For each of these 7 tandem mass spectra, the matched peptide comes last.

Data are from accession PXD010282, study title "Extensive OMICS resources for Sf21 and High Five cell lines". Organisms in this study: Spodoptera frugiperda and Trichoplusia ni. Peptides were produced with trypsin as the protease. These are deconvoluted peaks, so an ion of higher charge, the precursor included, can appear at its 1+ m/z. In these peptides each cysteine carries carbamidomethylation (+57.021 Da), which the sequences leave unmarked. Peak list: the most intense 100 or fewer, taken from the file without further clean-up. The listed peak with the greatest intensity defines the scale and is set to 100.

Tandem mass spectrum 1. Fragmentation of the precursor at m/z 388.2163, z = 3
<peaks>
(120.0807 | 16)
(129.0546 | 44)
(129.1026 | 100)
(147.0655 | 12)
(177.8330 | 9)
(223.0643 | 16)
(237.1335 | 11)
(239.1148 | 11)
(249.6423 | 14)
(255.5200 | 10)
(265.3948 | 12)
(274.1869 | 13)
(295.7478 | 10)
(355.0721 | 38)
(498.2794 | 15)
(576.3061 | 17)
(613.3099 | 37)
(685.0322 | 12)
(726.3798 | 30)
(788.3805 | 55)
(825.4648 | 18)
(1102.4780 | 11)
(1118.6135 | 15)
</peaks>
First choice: VTHVIDSHVR
Match confidence: very high
Molecular formula: C50H83N17O15
Matched intensity: 24%
Peak labels: {"274.1869": "y2", "498.2794": "y4", "249.6423": "y4^2", "613.3099": "y5", "726.3798": "y6", "825.4648": "y7"}

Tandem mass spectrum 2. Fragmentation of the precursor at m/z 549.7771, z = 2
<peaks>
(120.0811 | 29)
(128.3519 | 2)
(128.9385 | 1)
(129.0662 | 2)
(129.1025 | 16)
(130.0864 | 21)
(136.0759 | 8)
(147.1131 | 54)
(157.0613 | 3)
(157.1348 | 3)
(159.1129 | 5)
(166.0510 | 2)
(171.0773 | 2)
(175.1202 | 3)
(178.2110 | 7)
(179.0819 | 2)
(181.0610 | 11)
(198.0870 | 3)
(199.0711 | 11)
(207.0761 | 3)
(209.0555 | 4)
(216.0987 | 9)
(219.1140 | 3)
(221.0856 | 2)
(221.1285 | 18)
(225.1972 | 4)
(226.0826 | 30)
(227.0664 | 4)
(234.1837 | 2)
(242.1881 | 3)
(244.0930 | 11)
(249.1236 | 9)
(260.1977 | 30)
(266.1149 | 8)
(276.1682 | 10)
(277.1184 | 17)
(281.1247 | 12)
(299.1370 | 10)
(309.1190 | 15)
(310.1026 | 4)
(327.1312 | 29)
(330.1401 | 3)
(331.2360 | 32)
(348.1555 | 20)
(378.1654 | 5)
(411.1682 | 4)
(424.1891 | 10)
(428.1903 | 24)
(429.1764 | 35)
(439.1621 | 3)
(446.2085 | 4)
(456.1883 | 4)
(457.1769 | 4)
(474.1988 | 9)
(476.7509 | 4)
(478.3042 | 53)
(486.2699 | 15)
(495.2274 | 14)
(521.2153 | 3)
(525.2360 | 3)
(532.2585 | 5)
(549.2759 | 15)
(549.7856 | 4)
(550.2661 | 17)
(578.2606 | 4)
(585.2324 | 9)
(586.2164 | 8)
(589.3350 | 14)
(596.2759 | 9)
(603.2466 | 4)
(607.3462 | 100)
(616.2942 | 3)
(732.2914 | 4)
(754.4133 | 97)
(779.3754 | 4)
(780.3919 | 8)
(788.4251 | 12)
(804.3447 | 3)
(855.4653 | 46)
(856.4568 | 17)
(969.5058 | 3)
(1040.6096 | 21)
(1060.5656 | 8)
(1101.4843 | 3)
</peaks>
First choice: ENTFEFAIK
Match confidence: very high
Molecular formula: C51H75N11O16
Matched intensity: 64%
Peak labels: {"147.1131": "y1", "260.1977": "y2", "331.2360": "y3", "478.3042": "y4", "607.3462": "y5", "754.4133": "y6", "855.4653": "y7", "969.5058": "y8", "244.0930": "b2", "129.1025": "y1-18", "130.0864": "y1-17", "242.1881": "y2-18", "589.3350": "y5-18", "226.0826": "b2-18", "227.0664": "b2-17", "327.1312": "b3-18", "474.1988": "b4-18", "603.2466": "b5-18", "216.0987": "a2", "219.1140": "int FA", "221.1285": "int TF-28", "249.1236": "int TF", "277.1184": "int FE", "348.1555": "int EFA", "378.1654": "int TFE", "424.1891": "int FEF", "495.2274": "int FEFA", "525.2360": "int TFEF", "120.0811": "F immonium"}

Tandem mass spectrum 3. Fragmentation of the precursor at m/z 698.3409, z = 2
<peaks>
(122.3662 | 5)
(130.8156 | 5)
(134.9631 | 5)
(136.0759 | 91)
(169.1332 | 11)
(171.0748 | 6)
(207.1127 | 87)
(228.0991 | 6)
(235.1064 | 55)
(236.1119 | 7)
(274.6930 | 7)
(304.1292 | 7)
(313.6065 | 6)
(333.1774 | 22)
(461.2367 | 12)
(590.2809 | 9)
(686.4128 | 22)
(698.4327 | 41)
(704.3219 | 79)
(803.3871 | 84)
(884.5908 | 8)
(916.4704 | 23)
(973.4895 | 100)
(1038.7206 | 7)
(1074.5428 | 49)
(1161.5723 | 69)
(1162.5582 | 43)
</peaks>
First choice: YASTGLVNEQGEK
Match confidence: very high
Molecular formula: C59H94N16O23
Matched intensity: 80%
Peak labels: {"333.1774": "y3", "461.2367": "y4", "590.2809": "y5", "704.3219": "y6", "803.3871": "y7", "916.4704": "y8", "973.4895": "y9", "1074.5428": "y10", "1161.5723": "y11", "235.1064": "b2", "304.1292": "b3-18", "207.1127": "a2", "136.0759": "Y immonium", "236.1119": "b2+i"}

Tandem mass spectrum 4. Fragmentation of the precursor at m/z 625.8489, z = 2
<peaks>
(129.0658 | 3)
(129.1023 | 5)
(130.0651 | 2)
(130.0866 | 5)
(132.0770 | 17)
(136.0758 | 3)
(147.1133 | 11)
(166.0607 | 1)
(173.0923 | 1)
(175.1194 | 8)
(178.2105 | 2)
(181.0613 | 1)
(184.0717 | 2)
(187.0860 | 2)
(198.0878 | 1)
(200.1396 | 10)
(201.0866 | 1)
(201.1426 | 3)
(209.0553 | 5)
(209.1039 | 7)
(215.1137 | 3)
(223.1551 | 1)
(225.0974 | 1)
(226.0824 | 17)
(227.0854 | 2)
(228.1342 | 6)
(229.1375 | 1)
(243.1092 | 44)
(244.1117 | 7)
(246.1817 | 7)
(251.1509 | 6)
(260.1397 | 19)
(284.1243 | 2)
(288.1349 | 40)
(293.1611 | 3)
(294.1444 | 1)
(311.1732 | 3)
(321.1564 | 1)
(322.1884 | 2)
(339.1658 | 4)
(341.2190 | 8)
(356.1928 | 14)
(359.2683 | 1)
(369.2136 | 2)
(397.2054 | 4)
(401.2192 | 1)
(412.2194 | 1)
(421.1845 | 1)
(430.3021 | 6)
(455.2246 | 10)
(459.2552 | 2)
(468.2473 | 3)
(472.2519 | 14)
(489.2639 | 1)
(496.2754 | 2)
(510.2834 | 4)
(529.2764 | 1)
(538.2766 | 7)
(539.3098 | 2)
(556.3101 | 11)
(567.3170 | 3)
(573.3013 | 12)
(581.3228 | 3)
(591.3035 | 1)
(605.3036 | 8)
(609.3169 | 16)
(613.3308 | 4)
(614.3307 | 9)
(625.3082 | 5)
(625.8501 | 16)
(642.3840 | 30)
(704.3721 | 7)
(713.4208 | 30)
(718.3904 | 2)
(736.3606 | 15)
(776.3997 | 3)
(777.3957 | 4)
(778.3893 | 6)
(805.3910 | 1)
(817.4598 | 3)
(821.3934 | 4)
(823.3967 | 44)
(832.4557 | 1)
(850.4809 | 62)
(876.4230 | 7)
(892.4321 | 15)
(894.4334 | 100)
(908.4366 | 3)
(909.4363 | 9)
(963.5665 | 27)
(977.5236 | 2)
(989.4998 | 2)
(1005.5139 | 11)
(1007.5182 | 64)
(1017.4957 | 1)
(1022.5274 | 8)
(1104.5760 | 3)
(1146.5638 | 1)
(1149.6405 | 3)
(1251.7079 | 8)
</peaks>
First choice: TWIHAPDALVK
Match confidence: very high
Molecular formula: C59H91N15O15
Matched intensity: 37%
Peak labels: {"147.1133": "y1", "246.1817": "y2", "359.2683": "y3", "430.3021": "y4", "642.3840": "y6", "713.4208": "y7", "850.4809": "y8", "963.5665": "y9", "1149.6405": "y10", "288.1349": "b2", "401.2192": "b3", "538.2766": "b4", "609.3169": "b5", "821.3934": "b7", "892.4321": "b8", "1005.5139": "b9", "1104.5760": "b10", "129.1023": "y1-18", "130.0866": "y1-17", "591.3035": "b5-18", "260.1397": "a2", "510.2834": "a4", "581.3228": "a5", "977.5236": "a9", "625.8501": "precursor^2", "284.1243": "int APD", "322.1884": "int IHA", "421.1845": "int HAPD", "496.2754": "int PDALV"}

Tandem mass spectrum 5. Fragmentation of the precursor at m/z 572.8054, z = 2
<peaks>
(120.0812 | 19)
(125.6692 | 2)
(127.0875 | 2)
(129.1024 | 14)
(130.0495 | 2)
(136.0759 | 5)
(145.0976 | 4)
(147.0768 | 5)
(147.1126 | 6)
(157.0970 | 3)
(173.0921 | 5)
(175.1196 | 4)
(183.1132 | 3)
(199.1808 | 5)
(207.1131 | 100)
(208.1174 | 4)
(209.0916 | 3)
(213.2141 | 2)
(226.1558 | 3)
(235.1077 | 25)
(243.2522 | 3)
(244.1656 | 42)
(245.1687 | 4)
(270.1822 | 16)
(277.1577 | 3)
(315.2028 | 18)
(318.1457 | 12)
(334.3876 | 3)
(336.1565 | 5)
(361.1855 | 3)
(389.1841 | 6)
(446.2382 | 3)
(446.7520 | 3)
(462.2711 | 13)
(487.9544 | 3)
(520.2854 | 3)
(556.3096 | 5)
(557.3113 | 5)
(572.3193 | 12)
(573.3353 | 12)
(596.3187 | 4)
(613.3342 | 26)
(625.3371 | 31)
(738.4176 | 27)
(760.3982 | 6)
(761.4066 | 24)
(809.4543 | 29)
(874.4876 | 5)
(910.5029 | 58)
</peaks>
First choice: SFTAIYFAPK
Match confidence: very high
Molecular formula: C57H81N11O14
Matched intensity: 72%
Peak labels: {"147.1126": "y1", "244.1656": "y2", "315.2028": "y3", "462.2711": "y4", "625.3371": "y5", "738.4176": "y6", "809.4543": "y7", "910.5029": "y8", "235.1077": "b2", "336.1565": "b3", "129.1024": "y1-18", "226.1558": "y2-18", "446.7520": "y8-18^2", "318.1457": "b3-18", "389.1841": "b4-18", "207.1131": "a2", "145.0976": "int TA-28", "173.0921": "int TA", "120.0812": "F immonium", "136.0759": "Y immonium", "208.1174": "a2+i", "245.1687": "y2+i"}

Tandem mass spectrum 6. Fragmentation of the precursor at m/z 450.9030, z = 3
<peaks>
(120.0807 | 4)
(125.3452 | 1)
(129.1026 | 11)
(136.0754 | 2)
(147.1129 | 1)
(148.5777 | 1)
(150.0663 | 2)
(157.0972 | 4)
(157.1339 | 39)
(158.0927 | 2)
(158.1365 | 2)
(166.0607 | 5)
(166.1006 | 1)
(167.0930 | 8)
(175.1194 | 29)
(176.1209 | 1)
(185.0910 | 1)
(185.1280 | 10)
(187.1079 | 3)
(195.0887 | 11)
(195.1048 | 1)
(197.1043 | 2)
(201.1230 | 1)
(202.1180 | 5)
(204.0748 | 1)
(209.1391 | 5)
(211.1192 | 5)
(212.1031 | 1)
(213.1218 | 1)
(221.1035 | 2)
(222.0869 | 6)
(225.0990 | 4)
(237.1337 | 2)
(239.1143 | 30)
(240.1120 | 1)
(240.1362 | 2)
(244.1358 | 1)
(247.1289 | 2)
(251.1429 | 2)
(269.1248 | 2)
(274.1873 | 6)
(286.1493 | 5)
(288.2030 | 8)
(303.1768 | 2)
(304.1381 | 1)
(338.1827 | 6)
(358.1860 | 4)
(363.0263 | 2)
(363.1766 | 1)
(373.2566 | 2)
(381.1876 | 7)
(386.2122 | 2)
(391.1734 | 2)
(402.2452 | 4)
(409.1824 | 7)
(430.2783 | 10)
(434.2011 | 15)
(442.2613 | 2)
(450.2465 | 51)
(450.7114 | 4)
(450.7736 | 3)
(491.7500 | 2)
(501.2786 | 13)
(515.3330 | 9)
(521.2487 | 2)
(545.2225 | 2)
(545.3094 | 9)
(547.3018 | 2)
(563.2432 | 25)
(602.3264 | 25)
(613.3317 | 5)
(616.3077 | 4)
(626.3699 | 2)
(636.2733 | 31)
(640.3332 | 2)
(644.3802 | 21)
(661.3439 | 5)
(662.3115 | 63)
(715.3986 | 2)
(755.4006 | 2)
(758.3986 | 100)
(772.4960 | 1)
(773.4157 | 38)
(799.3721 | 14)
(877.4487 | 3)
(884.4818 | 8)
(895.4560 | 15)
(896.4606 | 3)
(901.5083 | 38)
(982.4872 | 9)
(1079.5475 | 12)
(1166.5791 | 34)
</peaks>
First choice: AISPSHPNIMQR
Match confidence: very high
Molecular formula: C57H95N19O17S
Matched intensity: 33%
Peak labels: {"175.1194": "y1", "303.1768": "y2", "547.3018": "y4", "661.3439": "y5", "758.3986": "y6", "895.4560": "y7", "982.4872": "y8", "491.7500": "y8^2", "1079.5475": "y9", "1166.5791": "y10", "640.3332": "y11^2", "185.1280": "b2", "158.0927": "y1-17", "286.1493": "y2-17", "157.1339": "a2", "409.1824": "int SPSH", "158.1365": "a2+i", "176.1209": "y1+i", "896.4606": "y7+i"}

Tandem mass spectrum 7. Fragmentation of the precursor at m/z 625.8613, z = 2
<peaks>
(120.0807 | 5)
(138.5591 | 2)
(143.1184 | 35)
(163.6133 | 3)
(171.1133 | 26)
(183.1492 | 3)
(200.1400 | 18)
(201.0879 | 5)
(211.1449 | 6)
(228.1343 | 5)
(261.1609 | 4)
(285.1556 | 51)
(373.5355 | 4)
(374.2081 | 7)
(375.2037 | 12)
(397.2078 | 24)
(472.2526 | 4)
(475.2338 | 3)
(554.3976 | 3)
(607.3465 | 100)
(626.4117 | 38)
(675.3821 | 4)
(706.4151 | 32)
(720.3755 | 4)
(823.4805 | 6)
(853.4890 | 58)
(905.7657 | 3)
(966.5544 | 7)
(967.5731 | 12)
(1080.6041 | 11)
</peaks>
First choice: AVNLFVPIYSK
Match confidence: very high
Molecular formula: C61H95N13O15
Matched intensity: 82%
Peak labels: {"397.2078": "y3", "607.3465": "y5", "706.4151": "y6", "853.4890": "y7", "966.5544": "y8", "1080.6041": "y9", "171.1133": "b2", "285.1556": "b3", "143.1184": "a2", "183.1492": "int PI-28", "200.1400": "int NL-28", "211.1449": "int PI", "228.1343": "int NL", "261.1609": "int LF", "374.2081": "int PIY", "375.2037": "int NLF", "120.0807": "F immonium"}